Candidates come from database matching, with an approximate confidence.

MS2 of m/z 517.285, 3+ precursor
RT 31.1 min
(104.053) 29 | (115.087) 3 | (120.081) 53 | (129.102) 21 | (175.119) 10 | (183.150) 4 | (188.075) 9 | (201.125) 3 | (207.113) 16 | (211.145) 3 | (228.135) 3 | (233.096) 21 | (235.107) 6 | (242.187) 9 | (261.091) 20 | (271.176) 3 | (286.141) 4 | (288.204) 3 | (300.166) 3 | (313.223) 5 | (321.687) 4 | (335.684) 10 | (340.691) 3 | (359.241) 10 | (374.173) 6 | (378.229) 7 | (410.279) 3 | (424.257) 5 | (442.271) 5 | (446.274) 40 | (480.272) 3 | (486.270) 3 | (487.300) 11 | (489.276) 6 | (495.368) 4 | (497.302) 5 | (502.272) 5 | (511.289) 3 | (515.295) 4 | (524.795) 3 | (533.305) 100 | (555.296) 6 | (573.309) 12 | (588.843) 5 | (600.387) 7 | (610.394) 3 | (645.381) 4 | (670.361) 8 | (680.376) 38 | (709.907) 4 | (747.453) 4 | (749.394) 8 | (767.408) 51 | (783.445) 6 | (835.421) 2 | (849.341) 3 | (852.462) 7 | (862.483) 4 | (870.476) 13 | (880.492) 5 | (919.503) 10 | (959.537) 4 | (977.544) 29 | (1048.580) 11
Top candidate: MELKAPLSFSSALR
Estimated probability: 0.99
Molecular formula: C69H116N18O20S
Monoisotopic mass: 1548.8334 Da
Explained intensity: 83%
From protein: DNA-directed RNA polymerase subunit Rpo3 (rpoD, Q6LXM8)
Protein's organism: Methanococcus maripaludis
Observed mass: 1548.833 Da
Order not shown by the fragments: none
Peaks accounted for:
* 104.05 = imm(M)
* 120.08 = imm(F)
* 175.12 = y1
* 183.15 = int. PL-CO
* 201.13 = int. LS
* 207.11 = int. SF-CO
* 211.15 = int. PL
* 233.10 = a2
* 235.11 = int. SF
* 242.19 = int. LK
* 261.09 = b2
* 271.18 = y2-NH3
* 288.20 = y2
* 313.22 = int. LKA
* 335.68 = b6^2
* 340.69 = y6^2
* 359.24 = y3
* 374.17 = b3
* 410.28 = int. LKAP
* 446.27 = y4
* 480.27 = y9-H2O^2
* 489.28 = y9^2
* 502.27 = b4
* 515.30 = y5-H2O
* 524.80 = y10^2
* 533.31 = y5
* 555.30 = b5-H2O
* 573.31 = b5
* 588.84 = y11^2
* 645.38 = y12^2
* 670.36 = b6
* 680.38 = y6
* 709.91 = y13^2
* 749.39 = y7-H2O
* 767.41 = y7
* 783.45 = b7
* 852.46 = b8-H2O
* 862.48 = y8-H2O
* 870.48 = b8
* 880.49 = y8
* 959.54 = y9-H2O
* 977.54 = y9
* 1048.58 = y10
Probably mixed in: IGDFLGVGVR (2+, m/z 516.80): b3 286.14, y5 487.30, y6 600.39, y7 747.45, y9 919.50

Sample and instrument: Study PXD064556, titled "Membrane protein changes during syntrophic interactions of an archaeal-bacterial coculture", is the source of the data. Species in the dataset: Nitratidesulfovibrio vulgaris str. Hildenborough and Methanococcus maripaludis S2. Experimental condition: treatment: monoculture; material: whole cells; medium: CCMA medium, anaerobic, 37 °C; time: stationary phase. Digested with trypsin. Fragment spectra were generated by HCD and measured on Orbitrap Exploris 480.